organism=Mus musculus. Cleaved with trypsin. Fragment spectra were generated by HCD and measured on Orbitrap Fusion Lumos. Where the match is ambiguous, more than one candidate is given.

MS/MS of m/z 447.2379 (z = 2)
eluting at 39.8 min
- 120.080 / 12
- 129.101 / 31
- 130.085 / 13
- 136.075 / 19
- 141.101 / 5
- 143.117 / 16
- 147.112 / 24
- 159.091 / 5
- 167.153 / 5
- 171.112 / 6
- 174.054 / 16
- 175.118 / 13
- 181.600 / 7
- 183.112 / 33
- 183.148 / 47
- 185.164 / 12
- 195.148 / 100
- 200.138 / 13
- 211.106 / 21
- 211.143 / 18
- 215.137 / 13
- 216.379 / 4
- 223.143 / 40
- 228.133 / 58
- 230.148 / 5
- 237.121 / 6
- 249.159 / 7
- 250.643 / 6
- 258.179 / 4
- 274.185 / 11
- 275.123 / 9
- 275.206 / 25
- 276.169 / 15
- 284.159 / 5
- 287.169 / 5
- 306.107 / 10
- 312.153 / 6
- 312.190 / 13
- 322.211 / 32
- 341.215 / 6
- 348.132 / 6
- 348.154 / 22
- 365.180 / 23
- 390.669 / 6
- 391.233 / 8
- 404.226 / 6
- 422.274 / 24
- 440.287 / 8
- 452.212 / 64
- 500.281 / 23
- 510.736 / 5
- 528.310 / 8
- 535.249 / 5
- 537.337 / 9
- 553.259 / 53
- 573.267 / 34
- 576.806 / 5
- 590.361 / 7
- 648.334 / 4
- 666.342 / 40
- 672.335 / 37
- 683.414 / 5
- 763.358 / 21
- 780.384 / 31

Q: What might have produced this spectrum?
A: LNLTSW[Dioxidation]K
Estimated probability: 90%
Close rivals: none close

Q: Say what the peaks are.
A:
* 129.101 = y1-H2O
* 130.085 = y1-NH3
* 147.112 = y1
* 159.091 = imm W
* 200.138 = a2
* 211.106 = b2-NH3
* 228.133 = b2
* 341.215 = b3
* 348.154 = y2-NH3
* 365.180 = y2
* 452.212 = y3
* 535.249 = y4-H2O
* 553.259 = y4
* 648.334 = y5-H2O
* 666.342 = y5
* 763.358 = y6-NH3
* 780.384 = y6

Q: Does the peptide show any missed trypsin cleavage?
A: The peptide contains none.

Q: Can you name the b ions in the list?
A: b2 and b3.

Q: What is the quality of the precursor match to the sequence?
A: Theoretical m/z = 447.2400, thus error = -4.7 ppm.

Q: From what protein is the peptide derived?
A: Myeloperoxidase (Mpo, P11247), residues 710 to 716.